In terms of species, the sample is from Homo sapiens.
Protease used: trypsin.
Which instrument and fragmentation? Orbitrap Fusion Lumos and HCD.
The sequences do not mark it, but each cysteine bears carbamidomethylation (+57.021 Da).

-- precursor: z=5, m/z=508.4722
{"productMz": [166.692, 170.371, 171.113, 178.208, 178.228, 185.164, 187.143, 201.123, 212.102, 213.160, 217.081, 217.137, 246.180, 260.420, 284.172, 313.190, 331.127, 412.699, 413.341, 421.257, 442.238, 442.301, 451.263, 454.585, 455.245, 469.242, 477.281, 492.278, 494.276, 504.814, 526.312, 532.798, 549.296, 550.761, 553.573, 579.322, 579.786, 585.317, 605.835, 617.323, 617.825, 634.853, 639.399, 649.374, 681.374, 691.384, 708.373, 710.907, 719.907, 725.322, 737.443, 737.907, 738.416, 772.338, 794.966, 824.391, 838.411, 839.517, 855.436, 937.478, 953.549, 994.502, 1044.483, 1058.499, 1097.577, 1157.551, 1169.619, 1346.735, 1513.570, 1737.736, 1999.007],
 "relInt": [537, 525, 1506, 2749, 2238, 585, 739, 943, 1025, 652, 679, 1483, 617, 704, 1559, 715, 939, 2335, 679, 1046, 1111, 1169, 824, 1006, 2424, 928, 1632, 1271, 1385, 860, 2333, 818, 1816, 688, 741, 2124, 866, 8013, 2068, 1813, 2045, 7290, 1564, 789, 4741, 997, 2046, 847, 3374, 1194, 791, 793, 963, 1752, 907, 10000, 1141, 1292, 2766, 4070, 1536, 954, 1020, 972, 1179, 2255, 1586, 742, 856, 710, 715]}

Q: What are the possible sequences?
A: VGSHITGGDIYGIVSENSLIK[GG]HK
ID confidence: 0.98

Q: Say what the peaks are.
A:
  171.113 internal GI
  185.164 internal IV-CO
  201.123 internal SL
  213.160 internal IV
  217.081 internal SE
  284.172 y2
  331.127 internal SEN
  412.699 b9(2+)
  469.242 b10(2+)
  477.281 y7(2+)
  494.276 b5
  526.312 y3
  532.798 y8-H2O(2+)
  585.317 y9(2+)
  634.853 y10(2+)
  639.399 y4
  710.907 y12-H2O(2+)
  719.907 y12(2+)
  824.391 b9
  839.517 y6
  937.478 b10
  953.549 y7
  1157.551 b12
  1169.619 y9

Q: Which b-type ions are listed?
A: b5, b9, b10 and b12.

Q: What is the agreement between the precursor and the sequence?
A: The theoretical m/z is 508.4720, which gives an error of +0.3 ppm.